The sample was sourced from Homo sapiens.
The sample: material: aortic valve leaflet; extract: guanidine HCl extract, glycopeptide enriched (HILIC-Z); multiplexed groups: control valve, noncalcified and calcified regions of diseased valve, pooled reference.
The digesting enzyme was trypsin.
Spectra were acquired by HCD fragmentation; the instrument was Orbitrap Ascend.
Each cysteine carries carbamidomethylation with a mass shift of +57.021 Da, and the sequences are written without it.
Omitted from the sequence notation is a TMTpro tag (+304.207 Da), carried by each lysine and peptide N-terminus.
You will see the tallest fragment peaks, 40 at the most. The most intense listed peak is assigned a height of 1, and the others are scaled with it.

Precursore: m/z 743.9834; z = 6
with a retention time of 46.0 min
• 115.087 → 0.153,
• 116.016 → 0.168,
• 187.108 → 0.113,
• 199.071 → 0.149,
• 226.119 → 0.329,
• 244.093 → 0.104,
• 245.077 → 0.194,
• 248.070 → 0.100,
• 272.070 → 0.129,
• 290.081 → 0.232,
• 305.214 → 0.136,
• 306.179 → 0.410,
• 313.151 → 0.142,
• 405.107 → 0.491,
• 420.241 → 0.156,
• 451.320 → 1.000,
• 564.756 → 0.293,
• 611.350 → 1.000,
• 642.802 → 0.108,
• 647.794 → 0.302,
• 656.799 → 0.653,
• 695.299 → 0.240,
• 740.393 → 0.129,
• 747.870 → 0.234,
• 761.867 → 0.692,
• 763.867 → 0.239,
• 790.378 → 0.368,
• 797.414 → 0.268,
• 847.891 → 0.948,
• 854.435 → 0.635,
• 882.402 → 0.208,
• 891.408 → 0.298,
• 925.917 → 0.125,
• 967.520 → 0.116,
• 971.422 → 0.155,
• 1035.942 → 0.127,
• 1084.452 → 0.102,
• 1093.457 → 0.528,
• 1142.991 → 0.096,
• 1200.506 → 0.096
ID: DCDGGYRPSPLGDSCEDVDECEDPQSSCLGGECK, probability 99%
Modifications: only the fixed ones; Chemical formula: C165[13C]14H278N46[15N]4O72S5; Calculated mass: 4457.8584 Da; Intensity explained: 92%; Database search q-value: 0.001; From protein: Latent-transforming growth factor beta-binding protein 2 (LTBP2, Q14767); Location: 1119-1152; Protein's organism: Homo sapiens; Residues the ladder does not order: C2-D3, G4-R7, P8-S9, P10-L11, E20-D23, P24-C28
Peak assignments: 226.119 -> PQ internal; 244.093 -> GGE internal; 245.077 -> ED internal; 248.070 -> SC internal; 272.070 -> CE-18 internal; 290.081 -> CE internal; 305.214 -> tag ion; 306.179 -> y2^2+; 313.151 -> PQS internal; 405.107 -> CED internal; 420.241 -> b1; 451.320 -> y1; 564.756 -> b7^2+; 611.350 -> y2; 642.802 -> y9-17^2+; 647.794 -> b9-18^2+; 656.799 -> b9^2+; 695.299 -> b3; 740.393 -> y3; 761.867 -> b11^2+; 763.867 -> y11^2+; 790.378 -> b12^2+; 797.414 -> y4; 847.891 -> b13^2+; 854.435 -> y5; 882.402 -> b14-18^2+; 891.408 -> b14^2+; 967.520 -> y6; 971.422 -> b15^2+; 1035.942 -> b16^2+; 1084.452 -> b17-18^2+; 1093.457 -> b17^2+; 1142.991 -> b18^2+; 1200.506 -> b19^2+